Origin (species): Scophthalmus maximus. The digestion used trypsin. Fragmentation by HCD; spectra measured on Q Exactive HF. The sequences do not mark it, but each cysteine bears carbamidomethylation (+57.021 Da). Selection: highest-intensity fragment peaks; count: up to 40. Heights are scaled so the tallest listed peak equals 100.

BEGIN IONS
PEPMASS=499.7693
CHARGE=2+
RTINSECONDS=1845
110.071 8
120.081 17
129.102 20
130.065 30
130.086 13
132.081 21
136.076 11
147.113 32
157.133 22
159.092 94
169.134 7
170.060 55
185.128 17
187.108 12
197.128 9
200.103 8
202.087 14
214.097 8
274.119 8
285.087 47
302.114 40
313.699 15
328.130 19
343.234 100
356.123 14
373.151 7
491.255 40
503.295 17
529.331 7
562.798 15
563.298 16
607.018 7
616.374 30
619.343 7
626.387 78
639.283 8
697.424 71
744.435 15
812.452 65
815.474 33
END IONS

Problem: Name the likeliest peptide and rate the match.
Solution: WDAPSVPVK
Estimated confidence: confident

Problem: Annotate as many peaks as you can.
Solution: y1-H2O+ = 129.102; y1-NH3+ = 130.086; y1+ = 147.113; Imm-W = 159.092; int(VP-CO) = 169.134; int(SV) = 187.108; int(VP) = 197.128; a2+ = 274.119; b2+ = 302.114; y6++ = 313.699; y3+ = 343.234; b3+ = 373.151; p-NH3++ = 491.255; y5+ = 529.331; y6+ = 626.387; y7+ = 697.424; y8+ = 812.452

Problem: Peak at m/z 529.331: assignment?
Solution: m/z 529.331 is identified as y5+, representing the last 5 residues (SVPVK), charge 1+.

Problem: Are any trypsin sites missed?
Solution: Zero.

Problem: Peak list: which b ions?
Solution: b2 and b3.

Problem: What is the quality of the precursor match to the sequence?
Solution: Calculation gives m/z 499.7689, hence an error of +0.8 ppm.